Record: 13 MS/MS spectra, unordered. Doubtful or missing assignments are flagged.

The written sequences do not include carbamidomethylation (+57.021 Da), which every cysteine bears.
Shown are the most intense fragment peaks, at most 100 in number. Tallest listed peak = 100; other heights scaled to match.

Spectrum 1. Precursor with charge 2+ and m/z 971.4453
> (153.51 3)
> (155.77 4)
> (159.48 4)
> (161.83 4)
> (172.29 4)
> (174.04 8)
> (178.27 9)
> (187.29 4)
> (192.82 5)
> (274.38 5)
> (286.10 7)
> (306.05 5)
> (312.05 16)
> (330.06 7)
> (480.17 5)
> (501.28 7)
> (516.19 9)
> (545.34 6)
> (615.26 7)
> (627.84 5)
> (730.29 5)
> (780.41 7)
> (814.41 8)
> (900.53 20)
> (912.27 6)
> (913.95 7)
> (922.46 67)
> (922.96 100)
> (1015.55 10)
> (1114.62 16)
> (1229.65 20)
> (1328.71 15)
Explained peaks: none made
Putative peptide: none found
Measured neutral mass: 1940.876 Da

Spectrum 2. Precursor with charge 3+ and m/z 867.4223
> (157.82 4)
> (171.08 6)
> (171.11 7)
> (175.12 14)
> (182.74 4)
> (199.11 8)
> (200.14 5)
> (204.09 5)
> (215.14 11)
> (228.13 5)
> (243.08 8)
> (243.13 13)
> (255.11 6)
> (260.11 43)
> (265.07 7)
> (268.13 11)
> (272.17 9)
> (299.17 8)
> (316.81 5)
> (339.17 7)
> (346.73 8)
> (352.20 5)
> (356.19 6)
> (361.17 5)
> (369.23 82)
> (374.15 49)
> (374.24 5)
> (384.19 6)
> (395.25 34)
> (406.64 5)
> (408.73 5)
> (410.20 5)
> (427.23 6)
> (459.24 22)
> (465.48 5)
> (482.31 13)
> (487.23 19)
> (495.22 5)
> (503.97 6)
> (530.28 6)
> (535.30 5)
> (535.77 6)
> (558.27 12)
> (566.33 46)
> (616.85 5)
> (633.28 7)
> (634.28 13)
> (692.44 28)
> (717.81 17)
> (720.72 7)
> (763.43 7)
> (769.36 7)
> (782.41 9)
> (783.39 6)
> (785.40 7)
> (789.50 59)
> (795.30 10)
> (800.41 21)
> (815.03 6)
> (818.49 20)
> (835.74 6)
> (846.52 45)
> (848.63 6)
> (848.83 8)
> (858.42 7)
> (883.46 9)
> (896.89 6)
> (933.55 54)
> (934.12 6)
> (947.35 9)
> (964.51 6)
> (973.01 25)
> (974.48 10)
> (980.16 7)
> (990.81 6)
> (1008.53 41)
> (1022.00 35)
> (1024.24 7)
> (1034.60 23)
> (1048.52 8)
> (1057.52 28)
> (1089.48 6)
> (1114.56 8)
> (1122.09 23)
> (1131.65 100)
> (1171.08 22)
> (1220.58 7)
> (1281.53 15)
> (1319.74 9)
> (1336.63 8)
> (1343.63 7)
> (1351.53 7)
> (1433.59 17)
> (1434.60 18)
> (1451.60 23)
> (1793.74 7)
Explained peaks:
175.12	y1 +R
272.17	y2 +P
369.23	y3 +P
482.31	y4 +L
692.44	y6 +PL
346.73	y6++
789.50	y7 +P
395.25	y7++
846.52	y8 +G
933.55	y9 +S
1034.60	y10 +T
1131.65	y11 +P
566.33	y11++
616.85	y12++ +T
1319.74	y13 +S
1022.00	y19++
1057.52	y20++ +A
1171.08	y22++ +NI
260.11	b2 +MQ
374.15	b3 +N
487.23	b4 +I
558.27	b5 +A
1281.53	b11
352.20	y3-NH3
973.01	y19-H3PO4++
1008.53	y20-H3PO4++
1122.09	y22-H3PO4++
243.08	b2-NH3
1351.53	b12-NH3
1451.60	b13-H2O
1793.74	b17-H2O
459.24	a4
530.28	a5
171.11	int(TP-CO)
199.11	int(TP)
200.14	int(NI-CO)
228.13	int(NI)
299.17	int(NIA)
339.17	int(SGPP)
356.19	int(QNI)
427.23	int(QNIA)
Putative peptide: MQNIAPSRS[+79.9663]SESTPTSGPPLLPPR, 0.40; alternatively MQNIAPS[+79.9663]RSSESTPTSGPPLLPPR, 0.30; alternatively MQNIAPSRSS[+79.9663]ESTPTSGPPLLPPR, 0.30
The doubt is over which residue is modified.
Measured neutral mass: 2599.245 Da

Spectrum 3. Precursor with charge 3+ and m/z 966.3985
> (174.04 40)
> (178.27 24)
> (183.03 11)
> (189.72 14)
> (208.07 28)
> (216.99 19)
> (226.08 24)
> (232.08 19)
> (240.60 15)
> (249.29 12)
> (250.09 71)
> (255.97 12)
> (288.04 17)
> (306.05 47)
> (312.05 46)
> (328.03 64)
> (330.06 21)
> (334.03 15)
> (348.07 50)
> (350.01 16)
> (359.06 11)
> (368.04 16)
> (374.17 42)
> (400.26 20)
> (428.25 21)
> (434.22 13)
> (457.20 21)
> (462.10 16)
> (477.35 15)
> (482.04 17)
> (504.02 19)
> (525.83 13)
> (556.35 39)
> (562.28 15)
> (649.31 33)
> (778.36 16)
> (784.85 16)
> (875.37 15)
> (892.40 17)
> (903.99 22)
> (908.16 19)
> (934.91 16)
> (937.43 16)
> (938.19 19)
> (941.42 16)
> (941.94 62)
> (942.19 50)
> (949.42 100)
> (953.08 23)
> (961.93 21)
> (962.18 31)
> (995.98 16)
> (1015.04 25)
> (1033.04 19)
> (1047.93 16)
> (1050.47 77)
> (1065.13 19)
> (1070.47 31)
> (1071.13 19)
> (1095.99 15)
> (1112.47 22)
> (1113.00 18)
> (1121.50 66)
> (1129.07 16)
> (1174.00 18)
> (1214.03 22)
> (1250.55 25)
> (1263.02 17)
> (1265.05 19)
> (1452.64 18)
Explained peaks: none made
Putative peptide: no reliable match
Measured neutral mass: 2896.174 Da

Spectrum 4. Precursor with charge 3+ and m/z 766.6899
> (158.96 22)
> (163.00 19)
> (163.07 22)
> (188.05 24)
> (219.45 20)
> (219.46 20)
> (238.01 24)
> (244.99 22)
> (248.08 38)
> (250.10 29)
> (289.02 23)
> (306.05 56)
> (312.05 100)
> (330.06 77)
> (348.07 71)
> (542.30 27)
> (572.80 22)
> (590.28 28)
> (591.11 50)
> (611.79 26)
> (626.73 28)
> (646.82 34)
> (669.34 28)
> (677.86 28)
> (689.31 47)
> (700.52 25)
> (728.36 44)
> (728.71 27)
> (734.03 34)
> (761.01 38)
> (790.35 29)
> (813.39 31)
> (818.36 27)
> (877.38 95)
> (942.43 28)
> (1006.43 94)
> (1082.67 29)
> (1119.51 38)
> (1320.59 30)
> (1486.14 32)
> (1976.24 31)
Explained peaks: none made
Putative peptide: unknown
Measured neutral mass: 2297.048 Da

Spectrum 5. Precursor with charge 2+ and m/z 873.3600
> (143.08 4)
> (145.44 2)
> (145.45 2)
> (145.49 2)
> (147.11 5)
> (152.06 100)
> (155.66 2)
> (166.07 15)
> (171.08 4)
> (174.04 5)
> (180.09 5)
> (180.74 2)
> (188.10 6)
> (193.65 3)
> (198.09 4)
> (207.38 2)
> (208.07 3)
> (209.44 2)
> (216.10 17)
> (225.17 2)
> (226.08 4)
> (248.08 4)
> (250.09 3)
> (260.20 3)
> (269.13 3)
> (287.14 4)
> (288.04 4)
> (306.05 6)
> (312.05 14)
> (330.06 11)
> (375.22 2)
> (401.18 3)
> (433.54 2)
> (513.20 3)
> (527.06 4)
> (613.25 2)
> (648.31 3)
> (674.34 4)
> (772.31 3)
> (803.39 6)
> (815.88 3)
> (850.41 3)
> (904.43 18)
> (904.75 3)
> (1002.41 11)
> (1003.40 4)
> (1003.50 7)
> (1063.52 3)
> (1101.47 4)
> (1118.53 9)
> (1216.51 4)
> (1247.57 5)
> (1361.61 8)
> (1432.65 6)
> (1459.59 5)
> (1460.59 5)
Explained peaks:
147.11	y1 +K
260.20	y2 +L
375.22	y3 +D
772.31	y6 +S[+79.9663]TE
1002.41	y8 +TE
1101.47	y9 +V
1216.51	y10 +D
1459.59	y12 +NE
216.10	b2 +NT
287.14	b3 +A
401.18	b4 +N
674.34	y6-H3PO4
803.39	y7-H3PO4
904.43	y8-H3PO4
1003.50	y9-H3PO4
1118.53	y10-H3PO4
1247.57	y11-H3PO4
1361.61	y12-H3PO4
1432.65	y13-H3PO4
198.09	b2-H2O
269.13	b3-H2O
513.20	b5-NH3
188.10	a2
1003.40	y8 isotope
1460.59	y12 isotope
Putative peptide: NTANEDVTES[+79.9663]TEDLK, 0.70; alternatively NTANEDVTEST[+79.9663]EDLK, 0.25
The doubt is over which residue is modified.
Measured neutral mass: 1744.705 Da

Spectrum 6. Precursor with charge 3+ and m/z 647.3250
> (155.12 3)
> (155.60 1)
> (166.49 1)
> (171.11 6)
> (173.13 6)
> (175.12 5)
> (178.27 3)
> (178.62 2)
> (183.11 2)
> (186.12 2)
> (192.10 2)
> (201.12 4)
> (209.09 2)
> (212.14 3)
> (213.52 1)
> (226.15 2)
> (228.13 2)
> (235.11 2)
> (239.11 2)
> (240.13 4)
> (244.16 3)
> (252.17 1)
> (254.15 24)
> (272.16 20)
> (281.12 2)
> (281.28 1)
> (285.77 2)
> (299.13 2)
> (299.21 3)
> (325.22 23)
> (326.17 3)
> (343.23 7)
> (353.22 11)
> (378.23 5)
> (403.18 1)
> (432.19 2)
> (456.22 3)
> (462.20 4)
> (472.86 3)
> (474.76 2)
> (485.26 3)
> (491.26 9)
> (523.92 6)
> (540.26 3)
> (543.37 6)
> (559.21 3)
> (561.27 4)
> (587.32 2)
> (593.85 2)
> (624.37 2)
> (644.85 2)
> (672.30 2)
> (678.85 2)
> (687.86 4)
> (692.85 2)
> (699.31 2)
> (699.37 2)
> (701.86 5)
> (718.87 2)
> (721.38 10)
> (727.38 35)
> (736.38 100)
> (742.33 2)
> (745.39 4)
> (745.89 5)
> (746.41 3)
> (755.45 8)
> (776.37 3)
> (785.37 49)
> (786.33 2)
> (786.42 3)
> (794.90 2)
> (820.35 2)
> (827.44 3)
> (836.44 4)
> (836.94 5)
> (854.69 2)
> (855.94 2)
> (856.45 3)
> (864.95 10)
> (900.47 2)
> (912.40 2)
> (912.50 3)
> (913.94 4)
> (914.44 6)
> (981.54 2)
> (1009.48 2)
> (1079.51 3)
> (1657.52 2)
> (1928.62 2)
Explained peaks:
175.12	y1 +R
543.37	y4 +LVR
755.45	y6 +PD
378.23	y6++
1009.48	y8 +SS[+79.9663]
785.37	y13++
913.94	y16++ +GTV
171.11	b2 +LG
272.16	b3 +T
587.32	y10-H3PO4++
687.86	y12-H3PO4++
736.38	y13-H3PO4++
776.37	y13-H2O++
836.44	y15-H3PO4++
864.95	y16-H3PO4++
254.15	b3-H2O
353.22	b4-H2O
244.16	a3
173.13	int(TV-CO)
183.11	int(TV-H2O)
201.12	int(TV)
281.12	int(PSN-H2O)
299.13	int(PSN)
326.17	int(PDL)
462.20	int(PSNY)
561.27	int(PSNYV)
836.94	y15-H3PO4++ isotope
914.44	y16++ isotope
Putative peptide: LGTVPSNYVSS[+79.9663]PDLVRR, 0.80; alternatively LGTVPSNYVS[+79.9663]SPDLVRR, 0.15
The doubt is over which residue is modified.
Measured neutral mass: 1938.953 Da

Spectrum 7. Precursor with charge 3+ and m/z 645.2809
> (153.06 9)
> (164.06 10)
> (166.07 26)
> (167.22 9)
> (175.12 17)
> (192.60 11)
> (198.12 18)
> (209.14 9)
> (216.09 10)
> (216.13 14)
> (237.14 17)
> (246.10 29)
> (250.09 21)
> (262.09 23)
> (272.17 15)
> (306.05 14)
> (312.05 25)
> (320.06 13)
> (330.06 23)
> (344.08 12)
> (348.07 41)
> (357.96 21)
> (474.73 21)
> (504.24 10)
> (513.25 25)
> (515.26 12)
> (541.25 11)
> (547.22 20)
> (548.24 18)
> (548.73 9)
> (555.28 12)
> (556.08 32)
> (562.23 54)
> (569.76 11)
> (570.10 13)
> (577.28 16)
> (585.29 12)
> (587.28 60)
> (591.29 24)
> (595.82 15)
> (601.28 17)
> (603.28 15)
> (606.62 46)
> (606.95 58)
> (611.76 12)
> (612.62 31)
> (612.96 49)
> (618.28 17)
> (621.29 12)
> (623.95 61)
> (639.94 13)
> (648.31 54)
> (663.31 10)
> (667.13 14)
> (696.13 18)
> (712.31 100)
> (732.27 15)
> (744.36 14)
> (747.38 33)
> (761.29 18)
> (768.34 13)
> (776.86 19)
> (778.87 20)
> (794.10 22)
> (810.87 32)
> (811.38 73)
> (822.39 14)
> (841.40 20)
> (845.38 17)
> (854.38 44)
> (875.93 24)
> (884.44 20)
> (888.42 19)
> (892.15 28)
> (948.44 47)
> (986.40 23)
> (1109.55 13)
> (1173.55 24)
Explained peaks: none made
Putative peptide: unidentified
Measured neutral mass: 1932.821 Da

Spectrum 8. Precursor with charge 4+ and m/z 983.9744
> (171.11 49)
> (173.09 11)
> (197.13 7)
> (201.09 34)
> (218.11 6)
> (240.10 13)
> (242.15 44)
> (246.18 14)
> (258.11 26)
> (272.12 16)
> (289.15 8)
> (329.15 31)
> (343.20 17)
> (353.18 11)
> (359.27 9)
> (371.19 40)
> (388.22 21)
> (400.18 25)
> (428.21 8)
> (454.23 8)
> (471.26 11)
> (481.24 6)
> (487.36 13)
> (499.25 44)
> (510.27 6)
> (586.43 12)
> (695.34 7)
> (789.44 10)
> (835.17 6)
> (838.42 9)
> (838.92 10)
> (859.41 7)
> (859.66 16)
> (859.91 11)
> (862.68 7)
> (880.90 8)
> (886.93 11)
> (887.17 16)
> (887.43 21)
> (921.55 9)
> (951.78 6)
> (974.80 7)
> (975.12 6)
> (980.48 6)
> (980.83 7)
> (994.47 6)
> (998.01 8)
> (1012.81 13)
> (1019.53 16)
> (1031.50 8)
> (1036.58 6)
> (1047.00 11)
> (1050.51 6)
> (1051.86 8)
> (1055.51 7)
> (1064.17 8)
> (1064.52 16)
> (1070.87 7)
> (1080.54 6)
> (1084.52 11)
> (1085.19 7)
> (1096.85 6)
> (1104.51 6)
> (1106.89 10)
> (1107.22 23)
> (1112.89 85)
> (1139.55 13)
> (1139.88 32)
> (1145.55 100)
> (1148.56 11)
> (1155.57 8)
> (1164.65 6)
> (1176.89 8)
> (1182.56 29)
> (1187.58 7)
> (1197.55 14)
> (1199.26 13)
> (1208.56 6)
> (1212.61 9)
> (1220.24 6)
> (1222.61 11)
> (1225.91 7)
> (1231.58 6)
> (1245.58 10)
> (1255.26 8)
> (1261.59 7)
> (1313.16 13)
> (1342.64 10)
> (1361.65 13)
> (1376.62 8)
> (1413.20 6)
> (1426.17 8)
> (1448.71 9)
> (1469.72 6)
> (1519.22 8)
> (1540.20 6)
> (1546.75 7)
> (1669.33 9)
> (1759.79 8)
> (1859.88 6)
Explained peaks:
246.18	y2 +VK
359.27	y3 +I
487.36	y4 +K
586.43	y5 +V
1019.53	y8 +HES[+79.9663]
510.27	y8++
1448.71	y12
838.42	y14++ +VQ
1047.00	y19++
1104.51	y20++ +D
1197.55	y22++ +GE
1261.59	y23++ +K
1426.17	y26++ +ESI
974.80	y27+++ +A
1012.81	y28+++ +N
1050.51	y29+++ +L
1145.55	y32+++ +PST
171.11	b2 +VA
242.15	b3 +A
371.19	b4 +E
499.25	b5 +Q
921.55	y8-H3PO4
1036.58	y9-H3PO4
1164.65	y10-H3PO4
1245.58	y10-NH3
789.44	y14-H3PO4++
886.93	y15-H2O++
887.43	y15-NH3++
998.01	y19-H3PO4++
1055.51	y20-H3PO4++
1148.56	y22-H3PO4++
1212.61	y23-H3PO4++
1469.72	y28-H3PO4++
353.18	b4-H2O
481.24	b5-H2O
343.20	a4
471.26	a5
173.09	int(AE-CO)
201.09	int(AE)
240.10	int(EQ-H2O)
258.11	int(EQ)
272.12	int(AAE)
329.15	int(AEQ)
400.18	int(AAEQ)
428.21	int(LNAE)
838.92	y14++ isotope
975.12	y27+++ isotope
Putative peptide: VAAEQPSTLNAESIKGEDSGSADVQSVQDHES[+79.9663]VKIVK, 0.99
Measured neutral mass: 3931.868 Da; Stretches of unproven order: V1-A2, P6-T8, E12-I14, G16-E17, S19-D23, V24-Q25, S26-D29, H30-S32, V36-K37

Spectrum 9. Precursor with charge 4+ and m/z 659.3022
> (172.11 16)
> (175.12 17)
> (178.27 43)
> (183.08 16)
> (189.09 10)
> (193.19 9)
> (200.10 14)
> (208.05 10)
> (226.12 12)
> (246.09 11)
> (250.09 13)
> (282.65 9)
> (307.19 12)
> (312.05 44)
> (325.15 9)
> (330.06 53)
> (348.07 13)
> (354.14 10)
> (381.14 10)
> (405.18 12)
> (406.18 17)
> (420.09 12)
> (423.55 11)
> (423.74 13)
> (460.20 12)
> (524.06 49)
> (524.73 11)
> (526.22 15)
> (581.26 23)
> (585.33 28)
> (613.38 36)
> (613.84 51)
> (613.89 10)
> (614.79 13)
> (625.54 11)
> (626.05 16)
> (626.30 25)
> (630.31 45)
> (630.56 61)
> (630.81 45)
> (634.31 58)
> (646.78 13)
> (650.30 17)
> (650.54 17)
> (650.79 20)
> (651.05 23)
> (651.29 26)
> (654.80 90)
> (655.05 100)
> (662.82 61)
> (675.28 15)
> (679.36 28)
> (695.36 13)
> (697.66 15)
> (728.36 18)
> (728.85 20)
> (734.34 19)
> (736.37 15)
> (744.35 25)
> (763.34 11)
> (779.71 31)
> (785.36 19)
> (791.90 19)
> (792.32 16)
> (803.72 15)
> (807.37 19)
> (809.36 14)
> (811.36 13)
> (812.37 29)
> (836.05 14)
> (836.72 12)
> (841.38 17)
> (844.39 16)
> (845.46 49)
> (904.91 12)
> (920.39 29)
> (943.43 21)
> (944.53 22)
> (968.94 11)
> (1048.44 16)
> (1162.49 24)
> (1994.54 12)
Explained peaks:
175.12	y1 +R
613.38	y5
307.19	y5++
943.43	y7 +YS[+79.9663]
634.31	y10++ +PQV
662.82	y11++ +G
785.36	y13++ +NM
697.66	y17+++
812.37	y20+++ +SEQ
836.05	y21+++ +A
200.10	b2 +QA
405.18	b7++
763.34	y6-NH3
845.46	y7-H3PO4
944.53	y8-H3PO4
585.33	y10-H3PO4++
613.84	y11-H3PO4++
679.36	y12-H3PO4++
736.37	y13-H3PO4++
904.91	y15-NH3++
968.94	y16-NH3++
183.08	b2-NH3
526.22	b5-H2O
792.32	b7-NH3
920.39	b8-NH3
460.20	b8-H2O++
1048.44	b9-NH3
524.73	b9-NH3++
1162.49	b10-NH3
581.26	b10-H2O++
646.78	b11-H2O++
675.28	b12-H2O++
172.11	a2
654.80	parent-H2O++++
655.05	parent-NH3++++
226.12	int(PQ)
246.09	int(NM)
Putative peptide: QASEQHQQQNMGPQVYS[+79.9663]PKVNR, 0.99
Measured neutral mass: 2633.180 Da; Stretches of unproven order: S3-Q5, H6-Q7, N10-M11, P13-V15, Y16-S17, P18-N21

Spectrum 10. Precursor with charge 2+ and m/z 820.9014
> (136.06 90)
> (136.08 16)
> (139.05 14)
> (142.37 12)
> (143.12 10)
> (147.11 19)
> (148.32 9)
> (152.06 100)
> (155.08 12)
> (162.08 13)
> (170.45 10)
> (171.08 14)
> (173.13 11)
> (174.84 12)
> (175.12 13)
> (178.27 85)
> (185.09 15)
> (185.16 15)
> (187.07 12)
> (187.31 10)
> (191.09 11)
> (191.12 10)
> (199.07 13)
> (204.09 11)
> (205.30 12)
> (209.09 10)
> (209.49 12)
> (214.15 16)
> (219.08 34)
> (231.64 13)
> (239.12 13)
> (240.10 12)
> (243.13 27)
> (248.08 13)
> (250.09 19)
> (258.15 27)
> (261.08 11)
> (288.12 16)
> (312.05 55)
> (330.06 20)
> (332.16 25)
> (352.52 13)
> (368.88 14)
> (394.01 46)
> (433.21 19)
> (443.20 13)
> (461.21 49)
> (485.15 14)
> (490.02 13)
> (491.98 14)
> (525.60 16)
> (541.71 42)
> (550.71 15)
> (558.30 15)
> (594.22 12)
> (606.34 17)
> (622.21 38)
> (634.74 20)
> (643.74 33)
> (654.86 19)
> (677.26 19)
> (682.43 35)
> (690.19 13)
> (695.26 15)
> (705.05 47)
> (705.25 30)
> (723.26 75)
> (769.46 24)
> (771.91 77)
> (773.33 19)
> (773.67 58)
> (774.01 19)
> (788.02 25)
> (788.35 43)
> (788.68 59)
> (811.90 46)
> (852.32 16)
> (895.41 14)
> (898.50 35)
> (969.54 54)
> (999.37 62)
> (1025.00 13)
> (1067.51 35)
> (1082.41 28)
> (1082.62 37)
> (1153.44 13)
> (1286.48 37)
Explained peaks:
147.11	y1 +K
1067.51	y9
219.08	b2 +SM
332.16	b3 +L
461.21	b4 +E
258.15	y2-NH3
682.43	y6-H3PO4
769.46	y7-H3PO4
898.50	y8-H3PO4
969.54	y9-H3PO4
1082.62	y10-H3PO4
606.34	y11-H3PO4++
443.20	b4-H2O
191.09	a2
433.21	a4
771.91	parent-H3PO4++
811.90	parent-H2O++
288.12	int(AES)
Putative peptide: SMLEIAESPS[+79.9663]LKQK, 0.60; alternatively SMLEIAES[+79.9663]PSLKQK, 0.40
The doubt is over which residue is modified.
Measured neutral mass: 1639.788 Da

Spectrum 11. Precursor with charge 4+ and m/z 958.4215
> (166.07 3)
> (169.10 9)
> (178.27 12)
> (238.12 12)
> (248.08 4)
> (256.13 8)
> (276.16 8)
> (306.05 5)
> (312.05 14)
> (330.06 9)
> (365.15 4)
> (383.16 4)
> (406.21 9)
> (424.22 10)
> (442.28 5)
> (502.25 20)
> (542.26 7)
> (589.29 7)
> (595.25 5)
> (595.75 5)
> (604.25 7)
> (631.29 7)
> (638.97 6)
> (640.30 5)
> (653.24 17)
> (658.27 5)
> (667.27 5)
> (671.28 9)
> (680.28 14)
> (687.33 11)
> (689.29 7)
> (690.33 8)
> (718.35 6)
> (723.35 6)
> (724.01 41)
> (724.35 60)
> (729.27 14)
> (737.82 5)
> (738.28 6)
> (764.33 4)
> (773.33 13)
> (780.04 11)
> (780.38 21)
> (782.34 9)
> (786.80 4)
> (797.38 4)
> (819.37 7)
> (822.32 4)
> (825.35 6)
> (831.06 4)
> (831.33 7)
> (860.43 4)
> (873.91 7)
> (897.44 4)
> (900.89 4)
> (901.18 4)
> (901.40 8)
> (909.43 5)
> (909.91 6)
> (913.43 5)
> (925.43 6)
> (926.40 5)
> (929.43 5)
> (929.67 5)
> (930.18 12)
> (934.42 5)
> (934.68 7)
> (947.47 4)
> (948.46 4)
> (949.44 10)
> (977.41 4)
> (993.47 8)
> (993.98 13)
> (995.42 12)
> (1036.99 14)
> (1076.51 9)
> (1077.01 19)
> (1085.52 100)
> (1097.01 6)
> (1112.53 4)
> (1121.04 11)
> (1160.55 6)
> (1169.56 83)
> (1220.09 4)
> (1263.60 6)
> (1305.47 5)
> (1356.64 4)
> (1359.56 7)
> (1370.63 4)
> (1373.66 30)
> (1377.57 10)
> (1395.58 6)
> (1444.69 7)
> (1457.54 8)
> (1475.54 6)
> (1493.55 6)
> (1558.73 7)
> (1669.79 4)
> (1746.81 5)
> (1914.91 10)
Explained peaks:
276.16	y2 +EK
502.25	y4 +PE
589.29	y5 +S
690.33	y6 +T
819.37	y7 +E
947.47	y8 +K
1373.66	y12
687.33	y12++
1444.69	y13 +A
1558.73	y14 +N
1746.81	y16 +ST
873.91	y16++
909.43	y17++ +A
1914.91	y18 +P
638.97	y18+++
993.47	y19++ +A
1036.99	y20++ +S
1085.52	y21++ +P
724.01	y21+++
1121.04	y22++ +A
1169.56	y23++ +P
780.04	y23+++
1220.09	y24++ +T
1263.60	y25++ +S
913.43	y27+++ +PD
442.28	b4
825.35	b7 +S[+79.9663]SE
926.40	b8 +T
1305.47	b11 +S[+79.9663]PD
653.24	b11++
1493.55	b13 +ST
831.33	b15++ +PA
1356.64	y12-NH3
949.44	y18-NH3++
1076.51	y21-H2O++
1077.01	y21-NH3++
1112.53	y22-NH3++
1160.55	y23-H2O++
995.42	b9-H3PO4
604.25	b11-H3PO4++
1395.58	b13-H3PO4
1475.54	b13-H2O
738.28	b13-H2O++
786.80	b14-H2O++
782.34	b15-H3PO4++
822.32	b15-H2O++
169.10	int(PA)
238.12	int(APS-H2O)
256.13	int(APS)
424.22	int(PAPSA)
542.26	int(PASTNA)
724.35	y21+++ isotope
780.38	y23+++ isotope
909.91	y17++ isotope
993.98	y19++ isotope
Putative peptide: ANKKS[+79.9663]SETS[+79.9663]PDSTPAPSAPASTNAPTNNKETSPEEK, 0.55; alternatively ANKKSS[+79.9663]ETS[+79.9663]PDSTPAPSAPASTNAPTNNKETSPEEK, 0.35; alternatively ANKKSSET[+79.9663]S[+79.9663]PDSTPAPSAPASTNAPTNNKETSPEEK, 0.05
The doubt is over which residue is modified.
Measured neutral mass: 3829.657 Da

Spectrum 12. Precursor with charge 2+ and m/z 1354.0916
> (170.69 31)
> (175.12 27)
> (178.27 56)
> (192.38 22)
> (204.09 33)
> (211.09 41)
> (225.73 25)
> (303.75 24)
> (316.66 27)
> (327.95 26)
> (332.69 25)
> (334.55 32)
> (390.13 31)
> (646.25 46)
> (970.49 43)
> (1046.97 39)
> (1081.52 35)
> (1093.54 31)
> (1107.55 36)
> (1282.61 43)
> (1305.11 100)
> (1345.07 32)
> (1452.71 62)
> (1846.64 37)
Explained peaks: none made
Putative peptide: no reliable match
Measured neutral mass: 2706.169 Da

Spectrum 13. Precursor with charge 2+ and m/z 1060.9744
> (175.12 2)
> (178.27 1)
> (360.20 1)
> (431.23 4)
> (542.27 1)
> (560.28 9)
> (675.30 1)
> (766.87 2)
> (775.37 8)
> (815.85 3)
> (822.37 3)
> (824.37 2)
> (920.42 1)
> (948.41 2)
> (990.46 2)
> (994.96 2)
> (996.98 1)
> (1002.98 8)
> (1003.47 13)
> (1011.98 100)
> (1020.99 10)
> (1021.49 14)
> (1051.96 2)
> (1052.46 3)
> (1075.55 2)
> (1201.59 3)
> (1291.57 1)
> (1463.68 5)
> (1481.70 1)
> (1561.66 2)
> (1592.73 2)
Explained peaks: none made
Putative peptide: no peptide assigned
Measured neutral mass: 2119.934 Da

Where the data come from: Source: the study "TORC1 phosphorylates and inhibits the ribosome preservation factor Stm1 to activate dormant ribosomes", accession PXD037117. The study covers Saccharomyces cerevisiae and Homo sapiens. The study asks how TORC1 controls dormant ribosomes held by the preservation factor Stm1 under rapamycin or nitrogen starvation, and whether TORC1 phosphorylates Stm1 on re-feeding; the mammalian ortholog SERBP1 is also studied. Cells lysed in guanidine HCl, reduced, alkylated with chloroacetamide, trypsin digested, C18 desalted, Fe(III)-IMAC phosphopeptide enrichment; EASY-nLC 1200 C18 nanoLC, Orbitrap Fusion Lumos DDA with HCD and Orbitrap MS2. Instrument | Orbitrap Fusion Lumos.